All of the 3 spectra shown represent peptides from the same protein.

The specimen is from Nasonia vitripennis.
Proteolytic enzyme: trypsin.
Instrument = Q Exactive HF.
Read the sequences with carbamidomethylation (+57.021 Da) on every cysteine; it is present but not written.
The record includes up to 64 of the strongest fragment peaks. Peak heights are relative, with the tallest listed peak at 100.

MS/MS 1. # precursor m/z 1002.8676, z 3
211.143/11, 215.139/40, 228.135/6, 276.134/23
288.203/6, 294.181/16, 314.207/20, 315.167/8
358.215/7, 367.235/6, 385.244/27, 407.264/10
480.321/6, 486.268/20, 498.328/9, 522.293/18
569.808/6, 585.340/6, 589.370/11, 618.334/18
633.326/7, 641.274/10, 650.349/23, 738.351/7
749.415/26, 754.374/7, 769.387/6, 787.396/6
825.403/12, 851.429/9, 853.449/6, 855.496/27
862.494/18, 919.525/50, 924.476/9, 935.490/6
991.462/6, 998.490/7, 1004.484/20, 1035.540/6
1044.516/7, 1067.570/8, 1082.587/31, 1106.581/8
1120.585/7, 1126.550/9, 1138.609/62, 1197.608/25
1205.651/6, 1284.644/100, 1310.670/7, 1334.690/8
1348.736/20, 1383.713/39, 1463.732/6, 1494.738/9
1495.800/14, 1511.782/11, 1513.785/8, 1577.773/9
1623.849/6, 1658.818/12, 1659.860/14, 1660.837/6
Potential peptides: {"TIVAINKDPDAPIFQVSDYGLVQDLFK": "almost certain, 99%"}
Peak annotations: 211.143: int. PI, 215.139: b2, 228.135: int. IN, 276.134: int. FQ, 294.181: y2, 314.207: b3, 367.235: b4-18, 385.244: b4, 407.264: y3, 480.321: b5-18, 486.268: int. PIFQ, 498.328: b5, 522.293: y4, 569.808: b11^2+, 585.340: int. PIFQV, 618.334: b12^2+, 633.326: y5-17, 650.349: y5, 749.415: y6, 853.449: b16-17^2+, 855.496: b8, 862.494: y7, 919.525: y8, 1035.540: b19-18^2+, 1067.570: b10, 1082.587: y9, 1120.585: b11-18, 1138.609: b11, 1197.608: y10, 1284.644: y11, 1348.736: b13, 1383.713: y12, 1494.738: y13-17, 1495.800: b14, 1511.782: y13, 1623.849: b15, 1658.818: y14
Apparently also in the isolation window: VNTLNEEVM(+15.99)QEISTILR, charge 2, m/z 1003.02; its peaks: 288.203: y2, 315.167: b3, 589.370: y5, 1106.581: y9, 1205.651: y10, 1334.690: y11, 1463.732: y12, 1577.773: y13

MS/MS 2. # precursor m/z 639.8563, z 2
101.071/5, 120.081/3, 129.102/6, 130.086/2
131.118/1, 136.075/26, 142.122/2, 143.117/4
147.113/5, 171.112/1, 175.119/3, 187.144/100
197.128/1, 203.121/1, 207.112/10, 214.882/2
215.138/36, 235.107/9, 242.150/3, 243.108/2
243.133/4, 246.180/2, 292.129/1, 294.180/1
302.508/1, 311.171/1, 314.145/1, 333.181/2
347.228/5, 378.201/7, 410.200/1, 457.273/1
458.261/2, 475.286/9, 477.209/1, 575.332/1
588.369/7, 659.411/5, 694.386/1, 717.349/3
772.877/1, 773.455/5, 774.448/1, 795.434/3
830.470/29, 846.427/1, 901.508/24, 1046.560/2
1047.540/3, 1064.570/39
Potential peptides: {"TIYAGNAIQTVK": "almost certain, 99%"}
Peak annotations: 101.071: immonium Q, 129.102: y1-18, 130.086: y1-17, 136.075: immonium Y, 147.113: y1, 187.144: a2, 197.128: b2-18, 207.112: int. YA-28, 215.138: b2, 235.107: int. YA, 242.150: int. IQ, 243.108: int. AGN, 246.180: y2, 292.129: int. YAG, 314.145: int. AGNA, 347.228: y3, 378.201: b3, 457.273: y4-18, 458.261: y4-17, 475.286: y4, 588.369: y5, 659.411: y6, 773.455: y7, 830.470: y8, 901.508: y9, 1046.560: y10-18, 1047.540: y10-17, 1064.570: y10

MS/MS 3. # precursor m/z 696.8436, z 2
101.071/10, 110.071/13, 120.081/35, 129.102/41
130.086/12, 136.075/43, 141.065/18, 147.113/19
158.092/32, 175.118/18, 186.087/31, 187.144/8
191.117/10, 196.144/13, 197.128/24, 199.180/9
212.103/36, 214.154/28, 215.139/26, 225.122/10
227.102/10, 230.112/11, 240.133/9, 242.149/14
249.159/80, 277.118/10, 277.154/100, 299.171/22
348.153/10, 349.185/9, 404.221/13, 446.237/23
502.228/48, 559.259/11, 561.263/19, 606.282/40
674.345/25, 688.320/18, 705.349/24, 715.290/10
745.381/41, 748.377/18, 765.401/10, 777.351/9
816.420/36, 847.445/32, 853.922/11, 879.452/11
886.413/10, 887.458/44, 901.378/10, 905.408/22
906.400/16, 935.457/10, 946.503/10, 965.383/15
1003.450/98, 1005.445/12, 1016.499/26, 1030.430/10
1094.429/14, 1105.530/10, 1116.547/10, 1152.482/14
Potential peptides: {"GTAFEAAALDGGNAK": "almost certain, 99%"}
Peak annotations: 120.081: immonium F, 129.102: y1-18, 130.086: y1-17, 141.065: b2-18, 147.113: y1, 212.103: b3-18, 230.112: b3, 348.153: int. AFE, 446.237: y5, 561.263: y6, 674.345: y7, 745.381: y8, 816.420: y9, 887.458: y10, 1016.499: y11

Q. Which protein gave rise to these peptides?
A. Electron transfer flavoprotein subunit alpha (A0A7M7ISG8).

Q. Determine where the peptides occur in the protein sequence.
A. TIYAGNAIQTVK (150-161), GTAFEAAALDGGNAK (173-187), TIVAINKDPDAPIFQVSDYGLVQDLFK (299-325).

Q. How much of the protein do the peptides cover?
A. Sequence coverage is 16% (54 of 334 residues).